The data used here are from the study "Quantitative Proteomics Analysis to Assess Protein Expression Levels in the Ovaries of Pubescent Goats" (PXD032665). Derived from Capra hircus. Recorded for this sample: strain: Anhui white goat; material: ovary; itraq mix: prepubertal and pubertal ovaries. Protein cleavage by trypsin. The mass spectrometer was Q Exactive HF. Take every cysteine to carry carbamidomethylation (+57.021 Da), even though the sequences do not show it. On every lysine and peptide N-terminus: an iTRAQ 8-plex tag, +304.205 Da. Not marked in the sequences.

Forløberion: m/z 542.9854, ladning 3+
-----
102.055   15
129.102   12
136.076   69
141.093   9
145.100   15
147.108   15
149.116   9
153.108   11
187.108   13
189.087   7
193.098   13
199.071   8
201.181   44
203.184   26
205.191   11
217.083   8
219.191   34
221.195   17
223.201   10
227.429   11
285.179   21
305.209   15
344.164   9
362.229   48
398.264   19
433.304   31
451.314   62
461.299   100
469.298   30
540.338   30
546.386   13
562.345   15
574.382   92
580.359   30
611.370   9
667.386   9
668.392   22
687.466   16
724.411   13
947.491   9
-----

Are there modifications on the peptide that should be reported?
No, nothing to report.

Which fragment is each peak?
102.06,immonium E
305.21,intact tag
362.23,b1
433.30,a2
451.31,y1
461.30,b2
546.39,a3
562.35,y2-H2O
574.38,b3
580.36,y2
667.39,y3
687.47,b4
724.41,y4

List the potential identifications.
GVLLTDGSEK (0.99)

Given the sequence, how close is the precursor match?
The calculated m/z equals 542.9889; accordingly, the error equals -6.5 ppm.

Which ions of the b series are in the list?
b1, b2, b3 and b4.